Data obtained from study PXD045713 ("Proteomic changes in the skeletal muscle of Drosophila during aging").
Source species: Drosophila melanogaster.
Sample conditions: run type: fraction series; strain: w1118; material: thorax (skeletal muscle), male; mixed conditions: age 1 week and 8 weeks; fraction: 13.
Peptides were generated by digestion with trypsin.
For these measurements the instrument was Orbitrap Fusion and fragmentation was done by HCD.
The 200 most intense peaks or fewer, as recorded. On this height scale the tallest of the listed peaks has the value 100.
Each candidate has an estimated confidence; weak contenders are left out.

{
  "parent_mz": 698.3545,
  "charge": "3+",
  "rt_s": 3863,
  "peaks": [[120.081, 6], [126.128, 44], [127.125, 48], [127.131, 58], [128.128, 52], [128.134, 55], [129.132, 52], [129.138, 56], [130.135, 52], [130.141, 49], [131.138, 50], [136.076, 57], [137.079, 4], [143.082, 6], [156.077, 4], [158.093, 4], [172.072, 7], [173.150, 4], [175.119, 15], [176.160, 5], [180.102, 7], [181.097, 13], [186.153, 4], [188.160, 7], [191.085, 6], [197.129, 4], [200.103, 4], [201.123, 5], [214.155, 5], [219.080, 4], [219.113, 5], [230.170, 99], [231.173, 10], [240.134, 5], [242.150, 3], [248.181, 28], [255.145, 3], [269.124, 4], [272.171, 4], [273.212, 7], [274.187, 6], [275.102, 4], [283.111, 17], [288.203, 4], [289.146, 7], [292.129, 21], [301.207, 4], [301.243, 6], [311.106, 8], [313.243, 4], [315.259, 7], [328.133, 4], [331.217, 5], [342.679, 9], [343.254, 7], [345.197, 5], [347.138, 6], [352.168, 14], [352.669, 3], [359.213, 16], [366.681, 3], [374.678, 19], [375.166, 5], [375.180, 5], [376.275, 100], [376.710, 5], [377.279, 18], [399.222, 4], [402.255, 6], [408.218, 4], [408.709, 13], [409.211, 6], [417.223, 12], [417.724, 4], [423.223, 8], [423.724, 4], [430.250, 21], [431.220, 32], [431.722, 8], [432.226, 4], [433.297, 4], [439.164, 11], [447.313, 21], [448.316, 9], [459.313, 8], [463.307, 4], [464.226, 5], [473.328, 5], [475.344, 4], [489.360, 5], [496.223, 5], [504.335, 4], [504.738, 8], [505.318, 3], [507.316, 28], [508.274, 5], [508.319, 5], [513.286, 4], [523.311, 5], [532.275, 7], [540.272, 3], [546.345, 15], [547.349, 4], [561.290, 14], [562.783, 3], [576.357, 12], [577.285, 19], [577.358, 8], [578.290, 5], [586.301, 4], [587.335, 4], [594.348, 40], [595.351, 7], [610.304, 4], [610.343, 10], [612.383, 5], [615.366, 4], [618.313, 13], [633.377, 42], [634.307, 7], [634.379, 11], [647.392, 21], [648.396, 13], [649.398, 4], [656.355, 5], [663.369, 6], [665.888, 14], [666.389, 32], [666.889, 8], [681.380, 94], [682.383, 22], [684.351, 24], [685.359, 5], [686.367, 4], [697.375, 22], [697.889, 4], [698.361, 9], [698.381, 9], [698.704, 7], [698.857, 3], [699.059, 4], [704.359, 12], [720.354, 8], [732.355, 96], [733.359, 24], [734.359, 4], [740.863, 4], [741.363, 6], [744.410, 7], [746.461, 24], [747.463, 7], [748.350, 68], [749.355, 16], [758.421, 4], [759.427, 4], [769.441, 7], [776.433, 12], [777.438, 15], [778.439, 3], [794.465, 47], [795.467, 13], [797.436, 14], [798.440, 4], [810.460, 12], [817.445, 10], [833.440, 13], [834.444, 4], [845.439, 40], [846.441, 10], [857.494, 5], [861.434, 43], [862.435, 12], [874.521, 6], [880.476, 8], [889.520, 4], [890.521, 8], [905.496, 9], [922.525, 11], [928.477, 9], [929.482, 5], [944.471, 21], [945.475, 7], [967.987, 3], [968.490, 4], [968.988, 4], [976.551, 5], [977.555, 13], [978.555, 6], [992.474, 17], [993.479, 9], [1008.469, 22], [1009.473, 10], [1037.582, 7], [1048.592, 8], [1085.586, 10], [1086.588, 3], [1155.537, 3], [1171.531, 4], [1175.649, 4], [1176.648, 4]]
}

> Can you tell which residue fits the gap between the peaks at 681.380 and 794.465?
The gap is 113.085, which matches leucine or isoleucine (L/I), residue mass 113.084.

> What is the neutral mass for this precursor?
Neutral mass: 2092.042 Da; formula: (m/z − 1.00728) × 3.

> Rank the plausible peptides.
[TMT6plex]-EAM[Oxidation]GNIM[Oxidation]YQLSSMK[TMT6plex] [0.99]

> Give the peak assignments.
mz,ion
376.275,y1
507.316,y2
594.348,y3
681.380,y4
794.465,y5
922.525,y6
1085.586,y7
359.213,b1
430.250,b2
577.285,b3
634.307,b4
748.350,b5
861.434,b6
1008.469,b7
1171.531,b8
663.369,y4-H2O
777.438,y5-NH3
905.496,y6-NH3
513.286,b3-CH4SO
684.351,b5-CH4SO
797.436,b6-CH4SO
944.471,b7-CH4SO
331.217,a1
402.255,a2
720.354,a5
833.440,a6
375.166,int NIM[Oxidation]
439.164,int M[Oxidation]YQ
136.076,immonium Y
230.170,intact tag
126.128,reporter ion
127.125,reporter ion
127.131,reporter ion
128.128,reporter ion
128.134,reporter ion
129.132,reporter ion
129.138,reporter ion
130.135,reporter ion
130.141,reporter ion
131.138,reporter ion
137.079,immonium Y 13C
231.173,intact tag 13C
377.279,y1 13C
508.319,y2 13C
578.290,b3 13C
595.351,y3 13C
682.383,y4 13C
685.359,b5-CH4SO 13C
686.367,b5-CH4SO 13C2
749.355,b5 13C
778.439,y5-NH3 13C
795.467,y5 13C
798.440,b6-CH4SO 13C
834.444,a6 13C
862.435,b6 13C
945.475,b7-CH4SO 13C
1009.473,b7 13C
1086.588,y7 13C

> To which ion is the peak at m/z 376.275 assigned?
Ion y1 is the peak at m/z 376.275: the last residue (K), charge 1+.